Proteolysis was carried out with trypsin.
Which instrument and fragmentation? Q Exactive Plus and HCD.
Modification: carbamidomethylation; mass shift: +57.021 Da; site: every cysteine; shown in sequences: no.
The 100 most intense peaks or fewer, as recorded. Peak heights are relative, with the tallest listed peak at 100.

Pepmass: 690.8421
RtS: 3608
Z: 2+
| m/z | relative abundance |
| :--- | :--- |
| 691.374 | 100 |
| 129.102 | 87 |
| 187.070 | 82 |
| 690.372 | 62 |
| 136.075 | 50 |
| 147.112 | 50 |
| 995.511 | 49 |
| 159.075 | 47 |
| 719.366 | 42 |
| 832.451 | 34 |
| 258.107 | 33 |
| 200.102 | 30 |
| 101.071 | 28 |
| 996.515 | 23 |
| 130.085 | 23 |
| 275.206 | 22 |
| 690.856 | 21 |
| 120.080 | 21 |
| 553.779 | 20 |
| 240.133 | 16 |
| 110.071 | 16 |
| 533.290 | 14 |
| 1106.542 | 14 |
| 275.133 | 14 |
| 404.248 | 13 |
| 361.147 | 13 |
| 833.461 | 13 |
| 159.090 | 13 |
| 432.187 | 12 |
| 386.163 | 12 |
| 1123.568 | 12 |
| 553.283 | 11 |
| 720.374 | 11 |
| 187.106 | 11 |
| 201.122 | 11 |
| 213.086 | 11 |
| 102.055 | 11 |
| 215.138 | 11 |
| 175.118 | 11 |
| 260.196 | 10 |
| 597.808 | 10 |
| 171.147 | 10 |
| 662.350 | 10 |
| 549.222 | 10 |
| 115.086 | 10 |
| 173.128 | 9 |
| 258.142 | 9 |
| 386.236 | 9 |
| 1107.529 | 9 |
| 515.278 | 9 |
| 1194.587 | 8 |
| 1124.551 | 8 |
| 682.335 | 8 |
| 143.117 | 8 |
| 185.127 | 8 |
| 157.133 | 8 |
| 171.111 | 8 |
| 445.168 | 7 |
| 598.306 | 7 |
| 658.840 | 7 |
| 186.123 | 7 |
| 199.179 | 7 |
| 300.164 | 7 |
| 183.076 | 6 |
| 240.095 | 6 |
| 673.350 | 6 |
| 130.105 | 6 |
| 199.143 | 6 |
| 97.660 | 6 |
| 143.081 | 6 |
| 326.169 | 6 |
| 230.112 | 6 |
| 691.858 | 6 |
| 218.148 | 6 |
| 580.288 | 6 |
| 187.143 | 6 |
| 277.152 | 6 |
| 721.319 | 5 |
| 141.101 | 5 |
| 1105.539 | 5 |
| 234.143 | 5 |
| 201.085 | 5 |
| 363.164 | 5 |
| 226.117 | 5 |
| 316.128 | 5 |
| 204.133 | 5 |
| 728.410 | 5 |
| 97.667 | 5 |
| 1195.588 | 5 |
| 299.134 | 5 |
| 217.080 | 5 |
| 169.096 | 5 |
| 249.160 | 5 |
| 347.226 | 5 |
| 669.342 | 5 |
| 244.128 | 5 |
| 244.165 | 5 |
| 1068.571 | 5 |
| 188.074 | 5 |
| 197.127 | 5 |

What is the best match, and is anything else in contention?
DAAQYLWEEKK - confident

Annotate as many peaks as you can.
129.10 (y1-H2O), 187.07 (b2), 136.08 (imm Y), 147.11 (y1), 995.51 (y7), 159.08 (a2), 719.37 (y5), 832.45 (y6), 258.11 (b3), 200.10 (internal AQ), 101.07 (imm Q), 996.52 (y7 M+1), 130.09 (y1-NH3), 275.21 (y2), 553.78 (y8-NH3++), 240.13 (internal EK-H2O), 533.29 (y4), 1106.54 (y8-NH3), 404.25 (y3), 833.46 (y6 M+1), 159.09 (imm W), 386.16 (b4), 1123.57 (y8), 553.28 (y8-H2O++), 720.37 (y5 M+1), 102.06 (imm E), 597.81 (y9++), 549.22 (b5), 115.09 (internal AA-CO), 258.14 (internal EK), 386.24 (y3-H2O), 515.28 (y4-H2O), 445.17 (internal WEE), 598.31 (y9++ M+1), 240.10 (b3-H2O), 130.11 (y1-H2O M+1), 143.08 (internal AA), 230.11 (a3), 277.15 (internal YL), 363.16 (internal AQY), 316.13 (internal WE), 249.16 (internal YL-CO), 188.07 (b2 M+1)

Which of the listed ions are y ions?
y1, y2, y3, y4, y5, y6, y7, y8 and y9.

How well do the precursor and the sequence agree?
We calculate m/z 690.8433, so the error is -1.8 ppm.

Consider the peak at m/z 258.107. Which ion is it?
Peak at m/z 258.107, assigned b3: the first 3 residues (DAA), charge 1+.

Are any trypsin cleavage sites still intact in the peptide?
1, C-terminal to K10.